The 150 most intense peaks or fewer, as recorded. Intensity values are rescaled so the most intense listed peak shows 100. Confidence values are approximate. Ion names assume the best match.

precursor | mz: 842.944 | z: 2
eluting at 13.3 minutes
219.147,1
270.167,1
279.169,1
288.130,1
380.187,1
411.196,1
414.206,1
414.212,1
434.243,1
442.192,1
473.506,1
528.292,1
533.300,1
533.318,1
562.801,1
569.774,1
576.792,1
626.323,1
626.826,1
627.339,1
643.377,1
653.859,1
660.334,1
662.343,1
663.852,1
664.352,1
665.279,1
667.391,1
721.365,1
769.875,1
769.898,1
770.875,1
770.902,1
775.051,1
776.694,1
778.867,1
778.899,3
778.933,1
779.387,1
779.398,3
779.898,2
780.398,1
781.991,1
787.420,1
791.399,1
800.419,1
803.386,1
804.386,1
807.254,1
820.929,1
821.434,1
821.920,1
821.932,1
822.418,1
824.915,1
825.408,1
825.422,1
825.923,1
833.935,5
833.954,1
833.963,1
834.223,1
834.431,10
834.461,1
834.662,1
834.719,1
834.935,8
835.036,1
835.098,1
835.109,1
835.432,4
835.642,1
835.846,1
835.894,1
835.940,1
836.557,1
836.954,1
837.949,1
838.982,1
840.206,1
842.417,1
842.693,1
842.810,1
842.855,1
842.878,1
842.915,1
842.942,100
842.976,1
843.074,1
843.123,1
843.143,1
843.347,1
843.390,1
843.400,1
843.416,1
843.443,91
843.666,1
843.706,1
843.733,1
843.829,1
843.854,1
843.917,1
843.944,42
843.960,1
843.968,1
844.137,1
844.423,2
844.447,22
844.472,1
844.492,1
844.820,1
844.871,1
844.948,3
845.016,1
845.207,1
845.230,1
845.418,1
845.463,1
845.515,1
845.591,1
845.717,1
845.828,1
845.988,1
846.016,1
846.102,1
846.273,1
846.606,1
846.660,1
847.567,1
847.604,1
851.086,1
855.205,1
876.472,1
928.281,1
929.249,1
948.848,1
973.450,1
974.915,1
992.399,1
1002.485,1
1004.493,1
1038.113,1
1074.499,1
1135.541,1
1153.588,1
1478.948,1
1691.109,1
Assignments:
- y3, 434.243
- y4, 533.300
- y5, 662.343
- y6, 791.399
- y8, 1002.485
- y12++, 778.899
- b3, 414.212
- b9++, 576.792
- b10++, 626.323
- b12++, 769.898
- y10-H2O++, 627.339
- b7-H2O, 876.472
- b9-NH3, 1135.541
- precursor-H2O++, 833.935
- precursor-NH3++, 834.431
- precursor++, 842.942
- b10++ iso1, 626.826
- y12++ iso1, 779.398
- y12++ iso2, 779.898
- y12++ iso3, 780.398
Match: QRELRPNEEVTWK
Assignment confidence: 98%
Calculated mass: 1683.8693 Da
Explained intensity: 39%
Bond coverage: 8 of 12
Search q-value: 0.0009
Protein: NADH dehydrogenase [ubiquinone] 1 beta subcomplex subunit 1 (Ndufb1, P0DN34)
Position in protein: 45-57
Order taken from the database: R2-E3, L4-R5, P6-N7, T11-W12

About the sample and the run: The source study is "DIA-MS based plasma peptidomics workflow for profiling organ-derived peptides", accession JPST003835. The sample was obtained from Mus musculus. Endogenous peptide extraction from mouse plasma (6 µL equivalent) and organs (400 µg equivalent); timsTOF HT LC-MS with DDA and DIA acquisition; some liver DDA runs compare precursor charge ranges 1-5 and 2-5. Enzyme: none (no digestion step). Recorded on timsTOF HT.